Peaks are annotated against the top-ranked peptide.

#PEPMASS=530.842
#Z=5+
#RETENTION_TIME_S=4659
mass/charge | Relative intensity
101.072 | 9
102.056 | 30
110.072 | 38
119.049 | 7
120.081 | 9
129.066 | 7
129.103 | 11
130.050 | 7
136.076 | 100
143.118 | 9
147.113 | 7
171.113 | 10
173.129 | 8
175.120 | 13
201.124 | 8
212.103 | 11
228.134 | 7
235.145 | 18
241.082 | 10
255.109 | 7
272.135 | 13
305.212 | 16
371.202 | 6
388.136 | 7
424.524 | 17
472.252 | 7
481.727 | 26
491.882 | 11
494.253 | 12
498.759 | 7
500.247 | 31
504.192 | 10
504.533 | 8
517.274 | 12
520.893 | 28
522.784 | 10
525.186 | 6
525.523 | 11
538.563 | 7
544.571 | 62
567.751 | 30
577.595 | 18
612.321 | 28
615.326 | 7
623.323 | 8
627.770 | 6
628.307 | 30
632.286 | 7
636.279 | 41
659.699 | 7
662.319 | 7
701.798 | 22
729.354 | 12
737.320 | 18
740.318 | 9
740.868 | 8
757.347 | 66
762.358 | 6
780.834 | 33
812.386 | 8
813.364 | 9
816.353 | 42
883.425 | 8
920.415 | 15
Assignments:
* 175.120 = y1
* 623.323 = y4
* 481.727 = y7 2+
* 567.751 = y9 2+
* 636.279 = y10 2+
* 424.524 = y10 3+
* 701.798 = y11 2+
* 737.320 = y12 2+
* 491.882 = y12 3+
* 780.834 = y13 2+
* 520.893 = y13 3+
* 816.353 = y14 2+
* 544.571 = y14 3+
* 577.595 = y15 3+
* 272.135 = b2
* 371.202 = b3
* 500.247 = b4
* 628.307 = b5
* 757.347 = b6
* 920.415 = b7
* 627.770 = y10-NH3 2+
* 255.109 = b2-NH3
* 740.318 = b6-NH3
* 472.252 = a4
* 729.354 = a6
* 143.118 = int VA-CO
* 171.113 = int VA
* 101.072 = imm Q
* 102.056 = imm E
* 110.072 = imm H
* 136.076 = imm Y
Ranked matches: {"DRVEQEYVASAMHGDSHDRYER": "almost certain"}
Modifications: none
Elemental formula: C109H164N36O40S
Calculated mass: 2649.1626 Da
Protein: Mechanosensitive cation channel TMEM63B (TMEM63B, Q5T3F8)
Location: 87-108
Neutral mass: 2649.174 Da

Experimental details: Species: Homo sapiens. Conditions of this sample: material: cultured cells; method: SILAC triplex (light, medium, heavy), Q Exactive HCD DDA; mixed cell types: embryonic stem cells, embryonic stem cell-derived MSC, bone marrow-derived MSC; extract: nuclear protein fraction; fraction: 3. The protease here was trypsin. Frag. method: HCD.